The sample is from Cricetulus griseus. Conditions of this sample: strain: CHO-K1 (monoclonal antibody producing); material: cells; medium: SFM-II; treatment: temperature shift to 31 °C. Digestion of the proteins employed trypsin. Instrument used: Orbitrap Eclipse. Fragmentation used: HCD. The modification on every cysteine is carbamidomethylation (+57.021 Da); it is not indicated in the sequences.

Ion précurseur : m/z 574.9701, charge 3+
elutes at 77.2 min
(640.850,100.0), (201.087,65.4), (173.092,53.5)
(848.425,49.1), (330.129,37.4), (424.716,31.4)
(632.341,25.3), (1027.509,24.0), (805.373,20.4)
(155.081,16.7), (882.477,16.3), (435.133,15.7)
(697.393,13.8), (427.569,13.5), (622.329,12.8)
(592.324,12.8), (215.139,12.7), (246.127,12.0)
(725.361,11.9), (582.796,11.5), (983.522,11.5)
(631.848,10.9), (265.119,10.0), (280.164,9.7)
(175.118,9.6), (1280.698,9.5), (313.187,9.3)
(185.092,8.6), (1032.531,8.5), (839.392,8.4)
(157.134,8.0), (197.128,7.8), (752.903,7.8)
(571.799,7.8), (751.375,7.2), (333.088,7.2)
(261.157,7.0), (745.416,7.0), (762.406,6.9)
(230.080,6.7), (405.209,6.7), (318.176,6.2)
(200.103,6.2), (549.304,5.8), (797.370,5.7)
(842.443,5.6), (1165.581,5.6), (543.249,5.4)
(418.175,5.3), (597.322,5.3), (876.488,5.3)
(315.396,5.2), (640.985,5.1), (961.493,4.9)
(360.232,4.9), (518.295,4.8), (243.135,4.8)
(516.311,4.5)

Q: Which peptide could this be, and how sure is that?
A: AEELPSLTHLNLSGNK
Posterior probability: 99%

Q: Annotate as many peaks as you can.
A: 173.092 is a2 | 185.092 is int(PS) | 197.128 is int(LT-H2O) | 201.087 is b2 | 215.139 is int(LT) | 243.135 is int(EL) | 261.157 is y2 | 318.176 is y3 | 330.129 is b3 | 405.209 is y4 | 518.295 is y5 | 592.324 is y11^2 | 631.848 is y12-H2O^2 | 632.341 is y6 | 640.850 is y12^2 | 697.393 is y13^2 | 745.416 is y7 | 752.903 is y14-H2O^2 | 882.477 is y8 | 983.522 is y9 | 1280.698 is y12

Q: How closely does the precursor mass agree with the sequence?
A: Calculation gives m/z 574.9722, hence an error of -3.7 ppm.

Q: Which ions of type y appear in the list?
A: y2, y3, y4, y5, y6, y7, y8, y9, y11, y12 and y13.